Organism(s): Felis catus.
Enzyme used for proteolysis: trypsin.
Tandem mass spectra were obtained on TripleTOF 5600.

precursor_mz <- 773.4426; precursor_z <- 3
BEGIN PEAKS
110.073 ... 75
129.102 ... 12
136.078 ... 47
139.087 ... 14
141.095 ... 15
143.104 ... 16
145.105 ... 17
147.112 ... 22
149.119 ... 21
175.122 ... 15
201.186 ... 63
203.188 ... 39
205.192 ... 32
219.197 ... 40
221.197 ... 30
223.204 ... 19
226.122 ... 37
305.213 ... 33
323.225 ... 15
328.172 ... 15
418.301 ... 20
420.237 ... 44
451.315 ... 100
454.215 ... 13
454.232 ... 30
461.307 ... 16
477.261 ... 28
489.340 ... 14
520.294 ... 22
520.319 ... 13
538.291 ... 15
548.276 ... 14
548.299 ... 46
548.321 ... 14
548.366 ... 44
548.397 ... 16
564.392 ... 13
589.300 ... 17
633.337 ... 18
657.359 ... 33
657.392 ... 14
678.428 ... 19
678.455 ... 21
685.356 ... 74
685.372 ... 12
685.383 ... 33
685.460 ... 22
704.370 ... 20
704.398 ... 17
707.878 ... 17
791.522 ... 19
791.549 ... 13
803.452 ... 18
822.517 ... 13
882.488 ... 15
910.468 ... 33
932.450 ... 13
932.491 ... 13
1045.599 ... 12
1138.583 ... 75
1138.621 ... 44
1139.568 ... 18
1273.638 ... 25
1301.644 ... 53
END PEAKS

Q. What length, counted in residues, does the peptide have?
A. Peptide length = 15 residues.

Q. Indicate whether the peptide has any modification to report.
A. Yes, record an iTRAQ 8-plex tag on the N-terminus and an iTRAQ 8-plex tag on K15.

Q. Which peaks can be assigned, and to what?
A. y1+ (451.315), y2+ (564.392), y3+ (678.455), y4+ (791.522), b1+ (420.237), b2+ (477.261), b3+ (548.299), b4+ (685.356), b6+ (910.468), b8+ (1138.583), b9+ (1301.644), b10++ (707.878), a3+ (520.294), a4+ (657.359), internal-PQLD (454.232), Imm-H (110.073), Imm-Y (136.078), tag ion (305.213)

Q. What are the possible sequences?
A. [iTRAQ8plex]-DGAHPQLDYILLNIK[iTRAQ8plex] (prob. 0.99)

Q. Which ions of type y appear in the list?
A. y1, y2, y3 and y4.

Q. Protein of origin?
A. VWFD domain-containing protein (MUC2, A0ABI7W5L6), residues 85 to 99.

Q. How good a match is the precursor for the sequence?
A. Error in ppm: -8.4 (calculated m/z 773.4491).

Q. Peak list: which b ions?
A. b1, b2, b3, b4, b6, b8, b9 and b10.